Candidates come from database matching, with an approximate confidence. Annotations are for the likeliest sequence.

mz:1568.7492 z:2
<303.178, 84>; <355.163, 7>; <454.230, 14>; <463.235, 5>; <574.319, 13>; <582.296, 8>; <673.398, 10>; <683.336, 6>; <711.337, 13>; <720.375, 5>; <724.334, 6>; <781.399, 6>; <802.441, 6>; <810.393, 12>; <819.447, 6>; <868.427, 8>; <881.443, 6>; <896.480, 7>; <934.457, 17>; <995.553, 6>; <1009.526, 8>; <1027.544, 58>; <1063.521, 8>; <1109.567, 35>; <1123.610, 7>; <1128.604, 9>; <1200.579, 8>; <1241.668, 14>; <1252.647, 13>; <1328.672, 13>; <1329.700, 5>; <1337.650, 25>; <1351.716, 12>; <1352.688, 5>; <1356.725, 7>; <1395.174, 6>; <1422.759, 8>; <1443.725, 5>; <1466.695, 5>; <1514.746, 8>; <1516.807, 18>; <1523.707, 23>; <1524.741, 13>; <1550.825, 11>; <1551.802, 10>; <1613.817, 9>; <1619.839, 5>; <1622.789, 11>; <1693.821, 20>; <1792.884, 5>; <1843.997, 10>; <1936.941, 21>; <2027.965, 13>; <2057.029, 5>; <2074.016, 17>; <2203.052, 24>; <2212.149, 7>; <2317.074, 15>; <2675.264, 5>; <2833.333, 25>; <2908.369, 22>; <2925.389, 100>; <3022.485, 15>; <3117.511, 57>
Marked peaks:
303.178	y2
781.399	y6
868.427	y7
1109.567	y9
1466.695	y13
1523.707	y14
1622.789	y15
1693.821	y16
1792.884	y17
1936.941	y19
2074.016	y20
2203.052	y21
1337.650	y26^2+
1395.174	y27^2+
463.235	b4
720.375	b7
819.447	b8
934.457	b9
1063.521	b10
1200.579	b11
1443.725	b14
1514.746	b15
1613.817	b16
2027.965	b21
2057.029	y20-17
1328.672	y26-18^2+
2908.369	y28-18
Proposed sequence: LPHDGSIVDEHGSVAVGGNADQISSYLDQR (confidence 99%)
Elemental formula: C132H206N40O49; Precursor error: -0.6 ppm; Matched intensity: 43%; Backbone bonds with an ion: 16 of 29; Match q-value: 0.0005; Organism: Streptomyces rimosus; Precursor neutral mass: 3135.484 Da

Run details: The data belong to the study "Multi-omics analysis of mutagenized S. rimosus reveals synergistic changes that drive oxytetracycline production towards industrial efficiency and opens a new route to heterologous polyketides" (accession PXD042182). The sample derives from Streptomyces rimosus subsp. rimosus. Enzyme used for proteolysis: trypsin. Data acquired on Q Exactive HF. Fragments with a clear isotope pattern were recalculated as singly charged ions.